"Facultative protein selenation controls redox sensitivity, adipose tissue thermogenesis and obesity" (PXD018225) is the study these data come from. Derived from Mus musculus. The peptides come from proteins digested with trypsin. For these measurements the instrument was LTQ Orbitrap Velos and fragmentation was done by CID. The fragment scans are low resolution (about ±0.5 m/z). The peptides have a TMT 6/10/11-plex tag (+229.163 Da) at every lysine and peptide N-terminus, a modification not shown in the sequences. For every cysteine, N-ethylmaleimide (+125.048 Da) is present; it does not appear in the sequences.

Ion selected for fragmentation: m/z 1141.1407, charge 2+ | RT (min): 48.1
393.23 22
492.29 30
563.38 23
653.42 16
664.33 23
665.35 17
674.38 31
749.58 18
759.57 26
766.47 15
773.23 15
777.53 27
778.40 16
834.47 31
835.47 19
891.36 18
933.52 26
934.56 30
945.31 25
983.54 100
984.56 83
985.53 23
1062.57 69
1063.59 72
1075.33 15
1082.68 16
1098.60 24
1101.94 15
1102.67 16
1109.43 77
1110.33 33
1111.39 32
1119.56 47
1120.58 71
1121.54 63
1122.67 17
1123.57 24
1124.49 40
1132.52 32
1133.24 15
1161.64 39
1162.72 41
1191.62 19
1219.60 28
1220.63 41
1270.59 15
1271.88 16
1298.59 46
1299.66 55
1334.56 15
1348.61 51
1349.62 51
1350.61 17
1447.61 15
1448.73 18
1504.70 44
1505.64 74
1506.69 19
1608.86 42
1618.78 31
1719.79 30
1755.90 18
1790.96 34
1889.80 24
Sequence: YVATLGVEVHPLVFHTNR (high)
Modifications: only the fixed ones | Calculated monoisotopic mass: 2280.2582 Da | Mass error: +3.8 ppm | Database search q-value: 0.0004 | Taxon: Mus musculus
Ions assigned: [(393.23, "b1+"), (492.29, "b2+"), (563.38, "b3+"), (664.33, "b4+"), (674.38, "y5+"), (759.57, "b5-H2O+"), (773.23, "y6+"), (777.53, "b5+"), (778.40, "b5+ M+1"), (834.47, "b6+"), (835.47, "b6+ M+1"), (933.52, "b7+"), (945.31, "y17++"), (983.54, "y8+"), (1062.57, "b8+"), (1120.58, "y9+"), (1121.54, "y9+ M+1"), (1132.52, "prec-H2O++"), (1161.64, "b9+"), (1219.60, "y10+"), (1298.59, "b10+"), (1348.61, "y11+"), (1349.62, "y11+ M+1"), (1447.61, "y12+"), (1504.70, "y13+")]